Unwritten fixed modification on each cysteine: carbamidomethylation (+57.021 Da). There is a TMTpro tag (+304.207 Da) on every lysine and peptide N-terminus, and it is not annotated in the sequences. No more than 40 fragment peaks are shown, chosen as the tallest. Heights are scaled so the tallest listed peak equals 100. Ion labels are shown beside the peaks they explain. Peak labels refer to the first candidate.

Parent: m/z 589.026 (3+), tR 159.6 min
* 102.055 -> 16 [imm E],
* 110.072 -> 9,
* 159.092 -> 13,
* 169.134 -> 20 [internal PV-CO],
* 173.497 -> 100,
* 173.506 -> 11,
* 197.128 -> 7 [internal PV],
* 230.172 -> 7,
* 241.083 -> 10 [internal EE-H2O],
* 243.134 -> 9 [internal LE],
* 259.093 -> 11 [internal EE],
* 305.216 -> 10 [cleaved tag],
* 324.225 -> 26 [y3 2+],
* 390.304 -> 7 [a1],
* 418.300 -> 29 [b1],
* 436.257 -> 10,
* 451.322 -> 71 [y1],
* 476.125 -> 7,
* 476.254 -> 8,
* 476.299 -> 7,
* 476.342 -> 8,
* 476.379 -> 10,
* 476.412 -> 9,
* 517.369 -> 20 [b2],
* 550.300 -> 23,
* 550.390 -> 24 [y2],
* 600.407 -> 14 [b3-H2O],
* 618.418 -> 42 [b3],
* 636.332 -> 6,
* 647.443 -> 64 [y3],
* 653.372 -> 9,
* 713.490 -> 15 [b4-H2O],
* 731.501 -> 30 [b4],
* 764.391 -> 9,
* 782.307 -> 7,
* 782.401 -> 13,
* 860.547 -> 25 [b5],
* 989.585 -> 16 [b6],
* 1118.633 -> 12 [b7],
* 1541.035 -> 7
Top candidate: IVTLEEEPVK 0.99
Elemental formula: C68[13C]14H139N13[15N]4O24; Calculated mass: 1764.0530 Da; Matched intensity: 64%; Bond coverage: 9 of 9; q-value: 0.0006; Protein: Dual E2 ubiquitin-conjugating enzyme/E3 ubiquitin-protein ligase BIRC6 (Birc6, O88738); Organism: Mus musculus; Residues the ladder does not order: none

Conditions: Biological source: Mus musculus. The peptides come from proteins digested with trypsin. MS instrument: Orbitrap Fusion | fragmentation: HCD.